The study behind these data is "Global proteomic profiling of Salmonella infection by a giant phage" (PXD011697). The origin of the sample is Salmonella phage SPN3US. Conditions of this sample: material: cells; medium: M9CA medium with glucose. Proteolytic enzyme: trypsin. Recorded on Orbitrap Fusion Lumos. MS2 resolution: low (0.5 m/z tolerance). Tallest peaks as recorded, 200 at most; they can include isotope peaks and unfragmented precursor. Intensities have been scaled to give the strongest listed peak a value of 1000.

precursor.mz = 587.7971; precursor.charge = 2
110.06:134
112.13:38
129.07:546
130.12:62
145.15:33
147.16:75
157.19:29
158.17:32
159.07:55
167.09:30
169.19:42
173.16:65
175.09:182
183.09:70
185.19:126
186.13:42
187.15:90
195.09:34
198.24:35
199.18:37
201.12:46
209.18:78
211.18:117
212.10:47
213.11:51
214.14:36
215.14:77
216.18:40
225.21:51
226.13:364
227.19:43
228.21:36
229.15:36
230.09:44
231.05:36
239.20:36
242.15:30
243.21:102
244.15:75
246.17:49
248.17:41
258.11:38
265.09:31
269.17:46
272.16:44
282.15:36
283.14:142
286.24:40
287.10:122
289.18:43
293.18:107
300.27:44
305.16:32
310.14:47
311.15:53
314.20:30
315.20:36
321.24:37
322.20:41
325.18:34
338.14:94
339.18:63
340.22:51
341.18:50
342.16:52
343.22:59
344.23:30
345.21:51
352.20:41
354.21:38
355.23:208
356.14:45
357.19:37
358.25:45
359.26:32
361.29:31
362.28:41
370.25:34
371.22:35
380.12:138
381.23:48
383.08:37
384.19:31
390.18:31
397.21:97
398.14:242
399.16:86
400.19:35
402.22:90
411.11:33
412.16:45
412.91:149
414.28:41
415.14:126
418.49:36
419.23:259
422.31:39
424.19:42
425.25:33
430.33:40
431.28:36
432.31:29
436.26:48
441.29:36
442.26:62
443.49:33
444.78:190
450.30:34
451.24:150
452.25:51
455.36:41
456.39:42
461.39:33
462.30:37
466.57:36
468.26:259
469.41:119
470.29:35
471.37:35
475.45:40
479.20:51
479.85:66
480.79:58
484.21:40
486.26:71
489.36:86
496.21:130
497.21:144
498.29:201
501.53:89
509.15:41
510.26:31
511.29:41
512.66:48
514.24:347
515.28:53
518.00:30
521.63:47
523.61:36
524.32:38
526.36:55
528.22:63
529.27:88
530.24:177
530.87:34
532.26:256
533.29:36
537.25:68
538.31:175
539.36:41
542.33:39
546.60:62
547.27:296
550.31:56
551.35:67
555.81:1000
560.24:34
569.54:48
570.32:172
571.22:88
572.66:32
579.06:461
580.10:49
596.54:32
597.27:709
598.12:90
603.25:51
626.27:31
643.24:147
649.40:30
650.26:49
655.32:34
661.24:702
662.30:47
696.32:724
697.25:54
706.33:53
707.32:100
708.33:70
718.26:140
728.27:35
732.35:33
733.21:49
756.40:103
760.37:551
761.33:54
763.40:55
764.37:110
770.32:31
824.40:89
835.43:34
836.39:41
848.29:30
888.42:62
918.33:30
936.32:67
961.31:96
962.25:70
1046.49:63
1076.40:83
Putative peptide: DGNKVELPM[+15.9949]R - very high, 99%
Modifications: oxidation on M9 | Chemical formula: C48H83N15O17S | Calculated monoisotopic mass: 1173.5812 Da | Precursor error: -1.3 ppm | Matched intensity: 26% | Protein: Putative virion structural protein 4 (SPN3US_0050, G5DEE3) | Location: 179-188 | Taxon: Salmonella phage
Identified fragments: 175.09 y1, 419.23 y3, 532.26 y4, 661.24 y5, 760.37 y6, 888.42 y7, 444.78 y7(2+), 530.24 y9(2+), 287.10 b3, 415.14 b4, 514.24 b5, 643.24 b6, 756.40 b7, 397.21 b4-H2O, 398.14 b4-NH3, 496.21 b5-H2O, 497.21 b5-NH3, 626.27 b6-NH3, 835.43 b8-H2O, 836.39 b8-NH3, 579.06 prec-H2O(2+), 399.16 b4-NH3 M+1, 533.29 y4 M+1, 662.30 y5 M+1, 761.33 y6 M+1